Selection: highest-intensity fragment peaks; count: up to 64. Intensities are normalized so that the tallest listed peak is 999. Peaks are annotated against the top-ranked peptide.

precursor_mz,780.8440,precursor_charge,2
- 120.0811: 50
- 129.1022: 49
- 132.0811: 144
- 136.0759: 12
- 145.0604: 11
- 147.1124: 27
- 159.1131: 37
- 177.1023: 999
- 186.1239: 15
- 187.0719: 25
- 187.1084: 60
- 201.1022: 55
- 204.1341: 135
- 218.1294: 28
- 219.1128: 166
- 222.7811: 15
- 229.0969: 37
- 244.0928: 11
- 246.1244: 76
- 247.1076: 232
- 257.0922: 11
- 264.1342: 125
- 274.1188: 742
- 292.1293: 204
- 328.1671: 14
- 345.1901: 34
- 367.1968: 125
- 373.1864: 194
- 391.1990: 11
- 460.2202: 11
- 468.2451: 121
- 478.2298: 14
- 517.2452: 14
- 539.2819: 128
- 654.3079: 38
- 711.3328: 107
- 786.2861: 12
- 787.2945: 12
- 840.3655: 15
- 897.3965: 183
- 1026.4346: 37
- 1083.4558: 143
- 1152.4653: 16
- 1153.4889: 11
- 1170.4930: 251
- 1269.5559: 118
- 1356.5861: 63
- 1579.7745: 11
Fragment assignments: 147.11 y1 +K; 204.13 y2 +G; 367.20 y3 +Y; 468.25 y4 +T; 539.28 y5 +A; 654.31 y6 +D; 711.33 y7 +G; 840.37 y8 +E; 897.40 y9 +G; 1026.43 y10 +E; 1083.46 y11 +G; 1170.49 y12 +S; 1269.56 y13 +V; 1356.59 y14 +S; 292.13 b2 +(cam)-FS; 391.20 b3 +V; 478.23 b4 +S; 129.10 y1-H2O; 186.12 y2-H2O; 187.11 y2-NH3; 274.12 b2-H2O; 373.19 b3-H2O; 460.22 b4-H2O; 517.25 b5-H2O; 177.10 a1; 264.13 a2; 145.06 internal-SG; 187.07 internal-GE; 244.09 internal-GEG; 120.08 F immonium; 136.08 Y immonium
Shortlist:
1) (cam)-FSVSGEGEGDATYGK (leaning)
Measured neutral mass: 1559.673 Da

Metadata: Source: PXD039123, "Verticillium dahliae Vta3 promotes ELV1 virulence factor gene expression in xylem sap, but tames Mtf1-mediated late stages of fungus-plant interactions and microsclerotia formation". Material from Verticillium dahliae JR2 was analysed. The sample: strain: JR2; material: mycelium; medium: potato dextrose medium; time: 5 days growth; extract: GFP-Trap pull-down eluate. Enzyme used for proteolysis: trypsin. Recorded on Q Exactive HF. Note that fragments of known charge are reported as if singly charged.